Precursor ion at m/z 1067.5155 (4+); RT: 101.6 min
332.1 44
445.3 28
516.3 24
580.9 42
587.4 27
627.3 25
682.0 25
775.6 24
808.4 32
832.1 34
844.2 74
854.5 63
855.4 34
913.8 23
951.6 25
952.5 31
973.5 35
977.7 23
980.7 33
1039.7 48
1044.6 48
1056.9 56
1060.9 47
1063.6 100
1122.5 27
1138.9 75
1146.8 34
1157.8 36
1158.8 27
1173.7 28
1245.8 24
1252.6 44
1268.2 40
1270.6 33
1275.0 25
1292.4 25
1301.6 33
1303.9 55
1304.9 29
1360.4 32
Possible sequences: {"KVPDTEALPPQDAWLYEAGDSLHSCLEGAEAEEQAALGQK": 0.90}
PTMs: none | Monoisotopic mass: 4266.0063 Da | Explained intensity: 50% | Protein: Lysine-rich nucleolar protein 1 (Knop1, Q9Z2Q2) | Residues: 166-205 | Residues the ladder does not order: K1-L8, P10-A13, Y16-E17, G19-E27, G28-A29, E33-Q34, G38-K40
Annotation:
y(32)+++: 1138.9
y(8): 844.2
b(8): 854.5
y(25)++: 1303.9
y(10): 1044.6
y(3): 332.1
y(23)++: 1157.8
y(9): 973.5
b(8) isotope: 855.4
y(13): 1301.6
y(26)++: 1360.4
y(4): 445.3
y(11): 1173.7
y(6): 587.4
y(22)++: 1122.5
b(36)+++: 1275.0
b(13)++: 682.0
b(9): 951.6
y(5): 516.3
b(17)++: 977.7

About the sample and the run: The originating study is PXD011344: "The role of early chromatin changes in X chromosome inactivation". Species sampled: Mus musculus. Sample details: strain: TX1072 female embryonic stem cell line or derived clone; material: embryonic stem cell nuclear extract; extract: anti-FLAG immunoprecipitation, on-bead digest. Digestion enzyme: trypsin. Mass spectrometer: Orbitrap Fusion. Fragmentation method: HCD. Expect fragment mass errors of up to 0.5 m/z.